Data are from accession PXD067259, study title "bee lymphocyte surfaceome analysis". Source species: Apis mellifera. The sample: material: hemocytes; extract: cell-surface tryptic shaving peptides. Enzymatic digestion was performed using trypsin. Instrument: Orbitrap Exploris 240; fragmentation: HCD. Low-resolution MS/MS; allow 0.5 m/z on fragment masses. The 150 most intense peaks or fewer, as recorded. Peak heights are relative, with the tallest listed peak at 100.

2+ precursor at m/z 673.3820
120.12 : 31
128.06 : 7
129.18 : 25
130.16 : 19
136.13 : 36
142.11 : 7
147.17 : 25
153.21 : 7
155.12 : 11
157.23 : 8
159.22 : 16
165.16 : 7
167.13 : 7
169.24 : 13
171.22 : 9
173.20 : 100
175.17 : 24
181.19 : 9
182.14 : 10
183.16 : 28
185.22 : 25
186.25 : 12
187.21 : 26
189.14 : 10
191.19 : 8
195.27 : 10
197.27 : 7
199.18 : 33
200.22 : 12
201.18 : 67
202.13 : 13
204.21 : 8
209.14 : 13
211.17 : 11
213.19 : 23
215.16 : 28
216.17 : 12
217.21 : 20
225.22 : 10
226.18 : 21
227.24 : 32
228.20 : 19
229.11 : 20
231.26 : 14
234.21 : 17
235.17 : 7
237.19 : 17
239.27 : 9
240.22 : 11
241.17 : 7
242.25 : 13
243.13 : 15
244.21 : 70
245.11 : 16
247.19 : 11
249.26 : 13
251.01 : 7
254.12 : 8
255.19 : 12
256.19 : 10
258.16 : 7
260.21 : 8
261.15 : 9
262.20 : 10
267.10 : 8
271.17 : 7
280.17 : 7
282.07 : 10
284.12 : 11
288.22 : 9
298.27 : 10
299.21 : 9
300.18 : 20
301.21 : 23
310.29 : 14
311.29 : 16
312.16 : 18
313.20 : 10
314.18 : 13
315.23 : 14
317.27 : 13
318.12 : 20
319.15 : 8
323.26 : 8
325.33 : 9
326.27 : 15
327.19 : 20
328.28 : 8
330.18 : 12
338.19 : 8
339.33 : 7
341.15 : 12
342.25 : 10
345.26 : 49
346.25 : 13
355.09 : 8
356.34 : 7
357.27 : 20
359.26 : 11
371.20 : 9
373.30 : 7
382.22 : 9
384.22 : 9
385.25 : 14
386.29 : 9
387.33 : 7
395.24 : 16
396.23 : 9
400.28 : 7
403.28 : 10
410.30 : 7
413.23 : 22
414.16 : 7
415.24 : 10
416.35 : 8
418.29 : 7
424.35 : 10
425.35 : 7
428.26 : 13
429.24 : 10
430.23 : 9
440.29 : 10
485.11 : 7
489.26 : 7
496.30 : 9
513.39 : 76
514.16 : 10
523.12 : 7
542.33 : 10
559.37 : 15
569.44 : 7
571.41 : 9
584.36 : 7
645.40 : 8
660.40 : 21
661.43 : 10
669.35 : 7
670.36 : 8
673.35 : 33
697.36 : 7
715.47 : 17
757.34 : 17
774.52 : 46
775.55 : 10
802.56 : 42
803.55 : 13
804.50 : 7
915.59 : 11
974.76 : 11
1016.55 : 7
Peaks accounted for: y1-H2O 129.18 | y1 147.17 | a2 173.20 | b2-H2O 183.16 | b2 201.18 | y2-H2O 226.18 | y2 244.21 | b3-H2O 312.16 | b3 330.18 | y3 345.26 | a4 403.28 | b4-H2O 413.23 | b4-H2O M+1 414.16 | y4-H2O 440.29 | y5 571.41 | b7-H2O 670.36 | y7 715.47 | y8 802.56 | y8 M+1 803.55 | y9 915.59 | y10 1016.55
Candidates:
- LSETLSGSLITPK (very high)
Elemental formula: C59H104N14O21 | Share of listed intensity explained: 25% | Bond coverage: 9 of 12 | Protein match: Actin-related protein 3 (410115, A0A7M7TF48) | Taxon: Apis mellifera | Measured neutral mass: 1344.749 Da | Residues the ladder does not order: L1-S2, G7-S8